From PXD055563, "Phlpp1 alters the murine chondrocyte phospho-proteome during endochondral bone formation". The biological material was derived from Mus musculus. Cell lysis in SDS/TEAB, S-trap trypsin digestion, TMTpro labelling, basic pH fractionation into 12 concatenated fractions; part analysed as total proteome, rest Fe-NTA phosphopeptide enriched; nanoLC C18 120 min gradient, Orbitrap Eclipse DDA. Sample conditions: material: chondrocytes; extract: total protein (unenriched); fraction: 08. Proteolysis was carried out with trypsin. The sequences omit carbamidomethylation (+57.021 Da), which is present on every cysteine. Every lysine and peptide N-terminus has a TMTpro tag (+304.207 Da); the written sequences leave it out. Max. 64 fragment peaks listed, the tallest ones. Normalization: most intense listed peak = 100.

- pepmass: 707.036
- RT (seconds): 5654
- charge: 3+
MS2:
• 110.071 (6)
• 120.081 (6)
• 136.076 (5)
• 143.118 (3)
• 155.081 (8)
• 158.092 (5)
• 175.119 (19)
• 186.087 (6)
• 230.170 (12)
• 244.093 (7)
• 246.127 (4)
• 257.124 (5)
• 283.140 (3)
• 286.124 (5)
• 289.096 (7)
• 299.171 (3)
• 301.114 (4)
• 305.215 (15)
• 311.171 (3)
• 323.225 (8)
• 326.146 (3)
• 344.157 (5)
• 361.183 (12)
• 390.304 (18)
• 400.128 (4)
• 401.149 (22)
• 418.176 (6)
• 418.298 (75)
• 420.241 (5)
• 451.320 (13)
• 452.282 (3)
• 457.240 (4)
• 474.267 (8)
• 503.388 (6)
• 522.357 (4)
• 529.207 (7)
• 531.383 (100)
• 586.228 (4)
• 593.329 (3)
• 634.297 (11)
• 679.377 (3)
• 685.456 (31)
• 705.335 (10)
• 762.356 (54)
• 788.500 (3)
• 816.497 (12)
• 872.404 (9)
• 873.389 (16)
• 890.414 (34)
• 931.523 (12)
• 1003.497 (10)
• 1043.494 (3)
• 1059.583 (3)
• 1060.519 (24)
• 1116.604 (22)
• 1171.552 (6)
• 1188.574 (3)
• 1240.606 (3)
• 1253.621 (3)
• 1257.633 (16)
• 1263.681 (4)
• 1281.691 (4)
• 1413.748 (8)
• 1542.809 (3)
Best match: IIPGMDQGLQGACIGER, almost certain
Elemental formula: C83[13C]7H152N24[15N]2O28S2
Intensity explained: 82%
Measured neutral mass: 2118.086 Da
Termini: one end was not made by the enzyme
Fragment matches:
y1 +R 175.119
y3 +GE 361.183
y4 +I 474.267
y5 +C 634.297
y6 +A 705.335
y7 +G 762.356
y8 +Q 890.414
y9 +L 1003.497
y10 +G 1060.519
y11 +Q 1188.574
b1 +I 418.298
b2 +I 531.383
b4 +PG 685.456
b5 +M 816.497
b6 +D 931.523
b7 +Q 1059.583
b8 +G 1116.604
y1-NH3 158.092
y3-NH3 344.157
y4-NH3 457.240
y8-H2O 872.404
y8-NH3 873.389
y10-NH3 1043.494
y11-NH3 1171.552
a1 390.304
a2 503.388
a5 788.500
int(PG) 155.081
int(QG) 186.087
int(DQ) 244.093
int(QGA) 257.124
int(PGM) 286.124
int(GAC) 289.096
int(QGL) 299.171
int(DQG) 301.114
int(PGMD) 401.149
int(PGMDQ) 529.207
int(PGMDQG) 586.228
whole tag 305.215